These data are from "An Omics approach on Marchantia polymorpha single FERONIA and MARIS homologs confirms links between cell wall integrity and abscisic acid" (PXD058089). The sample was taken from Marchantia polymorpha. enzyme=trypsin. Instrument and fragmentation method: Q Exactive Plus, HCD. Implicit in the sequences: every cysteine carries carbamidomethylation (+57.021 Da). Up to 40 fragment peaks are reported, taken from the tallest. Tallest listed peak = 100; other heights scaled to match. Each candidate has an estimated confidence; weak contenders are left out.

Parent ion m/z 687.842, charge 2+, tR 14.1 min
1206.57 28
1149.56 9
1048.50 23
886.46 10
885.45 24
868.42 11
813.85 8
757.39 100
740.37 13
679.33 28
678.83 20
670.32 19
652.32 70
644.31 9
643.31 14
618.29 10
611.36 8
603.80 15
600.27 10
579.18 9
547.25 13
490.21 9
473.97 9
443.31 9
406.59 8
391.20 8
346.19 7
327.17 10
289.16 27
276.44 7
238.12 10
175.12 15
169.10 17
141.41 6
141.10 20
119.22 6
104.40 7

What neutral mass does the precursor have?
Result 1373.669 Da; calc: (m/z − 1.00728) × 2.

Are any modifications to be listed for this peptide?
No, none.

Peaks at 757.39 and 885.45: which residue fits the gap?
Spacing 128.06 -> glutamine (Q), residue mass 128.06.

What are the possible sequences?
APGTYQPNKENR, probability 0.99

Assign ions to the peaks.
{"a(2)": 141.10, "b(2)": 169.10, "y(1)": 175.12, "y(2)": 289.16, "b(4)": 327.17, "internal PGTYQ": 547.25, "b(6)-H2O": 600.27, "y(10)^2": 603.80, "b(6)": 618.29, "y(5)-NH3": 643.31, "internal PGTYQP": 644.31, "y(11)^2": 652.32, "prec-H2O^2": 678.83, "prec-NH3^2": 679.33, "y(6)-NH3": 740.37, "y(6)": 757.39, "y(7)-NH3": 868.42, "y(7)": 885.45, "y(9)": 1149.56, "y(10)": 1206.57}

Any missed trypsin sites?
1 missed, following K9.

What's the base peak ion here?
For m/z 757.39, the assignment is y(6): the last 6 residues (PNKENR), charge 1+.

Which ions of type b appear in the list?
b2, b4 and b6.

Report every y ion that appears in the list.
y1, y2, y6, y7, y9, y10 and y11.